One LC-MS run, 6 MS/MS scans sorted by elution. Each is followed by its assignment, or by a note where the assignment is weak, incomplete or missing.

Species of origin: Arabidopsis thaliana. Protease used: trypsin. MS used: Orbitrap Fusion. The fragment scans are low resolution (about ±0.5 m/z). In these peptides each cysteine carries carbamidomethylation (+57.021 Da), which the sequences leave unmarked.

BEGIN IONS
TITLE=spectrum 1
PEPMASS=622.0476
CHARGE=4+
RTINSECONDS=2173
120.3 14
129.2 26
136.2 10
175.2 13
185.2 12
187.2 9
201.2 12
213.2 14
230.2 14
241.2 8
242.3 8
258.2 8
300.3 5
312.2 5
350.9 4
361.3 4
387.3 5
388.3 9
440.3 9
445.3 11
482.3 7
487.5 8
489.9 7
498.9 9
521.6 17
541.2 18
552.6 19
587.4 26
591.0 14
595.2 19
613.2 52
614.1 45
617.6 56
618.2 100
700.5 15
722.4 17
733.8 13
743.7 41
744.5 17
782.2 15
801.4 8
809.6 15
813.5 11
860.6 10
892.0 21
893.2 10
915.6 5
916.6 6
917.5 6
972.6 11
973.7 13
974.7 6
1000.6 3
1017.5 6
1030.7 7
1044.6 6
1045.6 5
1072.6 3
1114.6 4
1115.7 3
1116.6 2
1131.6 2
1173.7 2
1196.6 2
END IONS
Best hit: QEFGLKPM(ox)NCPGHCLIFQHR, 90%
Modified residues: oxidation on M8
Cleavages seen: 9 of 19
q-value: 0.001
Precursor neutral mass: 2484.161 Da
Fragment assignments: 175.2 y1 +R; 312.2 y2 +H; 440.3 y3 +Q; 587.4 y4 +F; 700.5 y5 +I; 350.9 y5++; 813.5 y6 +L; 973.7 y7 +C; 487.5 y7++; 892.0 y14++; 595.2 y14+++; 1114.6 y18++; 743.7 y18+++; 258.2 b2 +QE; 241.2 b2-NH3; 387.3 b3-H2O; 388.3 b3-NH3; 445.3 b4-NH3; 1044.6 b9-NH3; 230.2 a2; 617.6 parent-H2O++++; 120.3 imm. F; 974.7 y7 iso1; 1045.6 b9-NH3 iso1

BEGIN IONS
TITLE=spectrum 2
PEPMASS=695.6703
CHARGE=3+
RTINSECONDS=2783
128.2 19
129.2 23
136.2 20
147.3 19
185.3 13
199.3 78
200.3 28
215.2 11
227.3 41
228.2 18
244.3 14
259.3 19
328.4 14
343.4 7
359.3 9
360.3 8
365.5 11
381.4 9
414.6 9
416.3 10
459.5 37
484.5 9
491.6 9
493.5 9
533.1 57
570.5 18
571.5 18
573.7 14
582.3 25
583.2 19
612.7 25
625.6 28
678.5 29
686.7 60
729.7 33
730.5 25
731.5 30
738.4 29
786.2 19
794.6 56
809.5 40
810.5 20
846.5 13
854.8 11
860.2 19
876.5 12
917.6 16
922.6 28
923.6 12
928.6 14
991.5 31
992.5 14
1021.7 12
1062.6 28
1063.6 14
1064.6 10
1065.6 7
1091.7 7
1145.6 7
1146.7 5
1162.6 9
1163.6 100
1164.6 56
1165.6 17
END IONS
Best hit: M(ox)RDIVSQAM(ox)VLAASSSDGSK, 90%
Modified residues: oxidation on M1 and oxidation on M9
Cleavages seen: 8 of 19
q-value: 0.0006
Precursor neutral mass: 2083.989 Da
Fragment assignments: 147.3 y1 +K; 493.5 y5; 738.4 y8 +ASS; 809.5 y9 +A; 922.6 y10 +L; 1021.7 y11 +V; 846.5 b7; 917.6 b8 +A; 459.5 b8++; 533.1 b9++ +M(ox); 1163.6 b10 +V; 582.3 b10++; 129.2 y1-H2O; 1145.6 b10-H2O; 810.5 y9 iso1; 923.6 y10 iso1; 1146.7 b10-H2O iso1; 1164.6 b10 iso1

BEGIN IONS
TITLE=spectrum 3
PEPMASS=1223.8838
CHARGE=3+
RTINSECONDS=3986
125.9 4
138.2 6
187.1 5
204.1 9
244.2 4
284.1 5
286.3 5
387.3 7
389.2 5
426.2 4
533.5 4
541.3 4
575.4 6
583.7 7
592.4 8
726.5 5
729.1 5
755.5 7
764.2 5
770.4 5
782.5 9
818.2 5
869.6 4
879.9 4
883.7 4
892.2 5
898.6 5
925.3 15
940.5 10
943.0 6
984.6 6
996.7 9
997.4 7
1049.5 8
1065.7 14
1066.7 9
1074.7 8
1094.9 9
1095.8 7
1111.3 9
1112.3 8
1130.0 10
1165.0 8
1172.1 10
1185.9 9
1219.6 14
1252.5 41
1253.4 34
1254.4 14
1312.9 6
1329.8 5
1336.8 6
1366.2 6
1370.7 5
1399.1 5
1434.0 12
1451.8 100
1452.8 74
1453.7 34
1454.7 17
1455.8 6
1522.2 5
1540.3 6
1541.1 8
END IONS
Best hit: DKYANPEIM(ox)IMENGYGEELGASDSVAVGTADHNR, 70%; alternatively DKYANPEIMIM(ox)ENGYGEELGASDSVAVGTADHNR, 20%
These differ only in where the modification sits.
Precursor neutral mass: 3668.630 Da
Fragment assignments under the best match: 426.2 y3 +HNR; 541.3 y4 +D; 770.4 y7 +GTA; 869.6 y8 +V; 940.5 y9 +A; 729.1 y15++; 943.0 y19++; 1185.9 y33+++; 244.2 b2 +DK; 204.1 b3++ +Y; 592.4 b5 +AN; 818.2 b7 +PE; 1451.8 b12; 726.5 b12++; 389.2 b3-H2O; 575.4 b5-NH3; 1452.8 b12 iso1

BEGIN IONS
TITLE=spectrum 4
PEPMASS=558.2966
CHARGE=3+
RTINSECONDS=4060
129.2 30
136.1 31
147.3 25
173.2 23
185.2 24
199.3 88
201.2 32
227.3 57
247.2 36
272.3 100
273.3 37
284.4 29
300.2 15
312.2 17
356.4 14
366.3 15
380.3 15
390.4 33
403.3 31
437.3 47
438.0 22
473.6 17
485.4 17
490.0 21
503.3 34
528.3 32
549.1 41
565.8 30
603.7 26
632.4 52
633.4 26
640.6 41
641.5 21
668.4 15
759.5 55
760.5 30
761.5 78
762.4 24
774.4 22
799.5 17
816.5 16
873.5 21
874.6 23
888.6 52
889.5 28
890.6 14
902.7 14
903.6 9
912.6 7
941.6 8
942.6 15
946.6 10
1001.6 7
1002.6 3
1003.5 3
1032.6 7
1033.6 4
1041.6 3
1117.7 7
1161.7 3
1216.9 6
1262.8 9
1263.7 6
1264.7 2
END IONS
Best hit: ISPITESAIEELQSR, 99%
Modified residues: none
Cleavages seen: 10 of 14
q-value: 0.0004
Precursor neutral mass: 1671.868 Da
Fragment assignments: 390.4 y3 +QSR; 503.3 y4 +L; 632.4 y5 +E; 761.5 y6 +E; 874.6 y7 +I; 438.0 y7++; 473.6 y8++ +A; 1032.6 y9 +S; 1161.7 y10 +E; 1262.8 y11 +T; 201.2 b2 +IS; 799.5 b8; 912.6 b9 +I; 1041.6 b10 +E; 485.4 y4-H2O; 173.2 a2; 633.4 y5 iso1; 762.4 y6 iso1; 1033.6 y9 iso1; 1263.7 y11 iso1

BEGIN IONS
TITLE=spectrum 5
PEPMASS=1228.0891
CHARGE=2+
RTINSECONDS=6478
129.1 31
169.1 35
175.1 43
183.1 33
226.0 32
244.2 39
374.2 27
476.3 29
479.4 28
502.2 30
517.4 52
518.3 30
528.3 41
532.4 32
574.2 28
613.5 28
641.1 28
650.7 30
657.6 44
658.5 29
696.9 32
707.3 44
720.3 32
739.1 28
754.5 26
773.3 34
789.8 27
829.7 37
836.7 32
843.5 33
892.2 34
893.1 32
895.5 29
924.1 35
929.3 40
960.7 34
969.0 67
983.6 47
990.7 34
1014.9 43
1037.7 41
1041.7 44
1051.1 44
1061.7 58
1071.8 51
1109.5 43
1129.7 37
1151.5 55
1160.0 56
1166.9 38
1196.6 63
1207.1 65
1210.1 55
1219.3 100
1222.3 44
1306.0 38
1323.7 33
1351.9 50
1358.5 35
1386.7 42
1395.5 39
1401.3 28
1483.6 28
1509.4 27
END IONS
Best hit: QAQNYDPEGEYVAFWLQQLR, 90%
Modified residues: none
Cleavages seen: 7 of 19
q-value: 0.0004
Precursor neutral mass: 2454.164 Da
Fragment assignments: 175.1 y1 +R; 657.6 y5; 843.5 y6 +W; 990.7 y7 +F; 1061.7 y8 +A; 1323.7 y10 +YV; 720.3 b6; 183.1 b2-NH3; 1219.3 parent-H2O++

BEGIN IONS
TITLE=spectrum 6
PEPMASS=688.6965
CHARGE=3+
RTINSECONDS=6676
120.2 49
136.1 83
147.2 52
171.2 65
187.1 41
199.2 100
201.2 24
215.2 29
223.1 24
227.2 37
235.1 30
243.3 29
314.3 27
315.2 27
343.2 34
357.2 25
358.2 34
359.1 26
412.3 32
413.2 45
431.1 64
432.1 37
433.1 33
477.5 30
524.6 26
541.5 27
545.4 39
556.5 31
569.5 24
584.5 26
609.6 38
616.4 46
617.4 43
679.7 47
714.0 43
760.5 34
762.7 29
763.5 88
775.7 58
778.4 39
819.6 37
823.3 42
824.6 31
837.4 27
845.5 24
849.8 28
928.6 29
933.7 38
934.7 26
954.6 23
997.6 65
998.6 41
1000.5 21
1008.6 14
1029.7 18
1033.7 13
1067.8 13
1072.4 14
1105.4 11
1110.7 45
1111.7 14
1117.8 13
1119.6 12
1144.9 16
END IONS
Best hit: VVVDVGAGSGILSM(ox)FAAQAGAK, 90%
Modified residues: oxidation on M14
Cleavages seen: 9 of 21
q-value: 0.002
Precursor neutral mass: 2063.068 Da
Fragment assignments: 147.2 y1 +K; 545.4 y6; 616.4 y7 +A; 763.5 y8 +F; 997.6 y10 +SM(ox); 1110.7 y11 +L; 933.7 y20++; 199.2 b2 +VV; 413.2 b4 +VD; 569.5 b6 +VG; 954.6 b11; 1067.8 b12 +L; 760.5 b16++; 201.2 y2-NH3; 171.2 a2; 120.2 imm. F; 998.6 y10 iso1; 1111.7 y11 iso1